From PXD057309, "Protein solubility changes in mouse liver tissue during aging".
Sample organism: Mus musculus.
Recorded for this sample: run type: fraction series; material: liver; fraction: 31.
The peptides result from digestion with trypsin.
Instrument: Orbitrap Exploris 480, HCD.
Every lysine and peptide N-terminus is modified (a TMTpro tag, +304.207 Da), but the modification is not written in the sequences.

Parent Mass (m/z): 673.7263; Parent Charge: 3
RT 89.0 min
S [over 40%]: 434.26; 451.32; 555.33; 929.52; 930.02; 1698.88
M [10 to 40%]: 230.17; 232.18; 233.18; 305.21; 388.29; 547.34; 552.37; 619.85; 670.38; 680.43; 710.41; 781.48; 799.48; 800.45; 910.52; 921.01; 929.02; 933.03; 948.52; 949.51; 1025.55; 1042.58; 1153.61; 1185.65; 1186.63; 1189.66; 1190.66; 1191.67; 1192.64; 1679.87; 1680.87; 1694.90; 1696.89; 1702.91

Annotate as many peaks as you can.
305.21 (whole tag), 434.26 (b1+), 451.32 (y1+), 552.37 (y2+), 555.33 (b4++), 619.85 (b5++), 670.38 (b6++), 680.43 (y3+), 781.48 (y4+), 910.52 (y5+), 1025.55 (y6+), 1153.61 (y7+)

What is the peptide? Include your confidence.
EKQDETQTK
Probability correct: 99%

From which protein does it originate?
Catenin alpha-1 (Ctnna1, P26231), residues 873 to 881.

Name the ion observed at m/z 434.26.
The peak at m/z 434.26 is the ion b1+, which here means the first residue (E), charge 1+.